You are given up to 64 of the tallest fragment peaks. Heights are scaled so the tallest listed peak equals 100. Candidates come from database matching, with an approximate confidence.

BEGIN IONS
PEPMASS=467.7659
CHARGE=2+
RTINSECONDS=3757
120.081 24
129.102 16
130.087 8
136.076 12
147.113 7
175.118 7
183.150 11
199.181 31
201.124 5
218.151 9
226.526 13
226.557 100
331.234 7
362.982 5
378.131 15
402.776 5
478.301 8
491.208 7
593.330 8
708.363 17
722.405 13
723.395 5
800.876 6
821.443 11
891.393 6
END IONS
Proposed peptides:
* LLDDFIAK, 0.99
PTMs: none; Molecular formula: C44H71N9O13; Mass error: +0.1 ppm; Measured neutral mass: 933.517 Da; Order taken from the database: none
Marked peaks:
120.081  imm(F)
129.102  y1-18
130.087  y1-17
147.113  y1
199.181  a2
201.124  y2-17
218.151  y2
331.234  y3
378.131  DDF internal
478.301  y4
593.330  y5
708.363  y6
821.443  y7

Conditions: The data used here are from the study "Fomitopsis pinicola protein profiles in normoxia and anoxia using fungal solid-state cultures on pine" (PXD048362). The sample analysed here came from Fomitopsis pinicola. Protease for the digest: trypsin. Spectra were acquired on Orbitrap Exploris 480.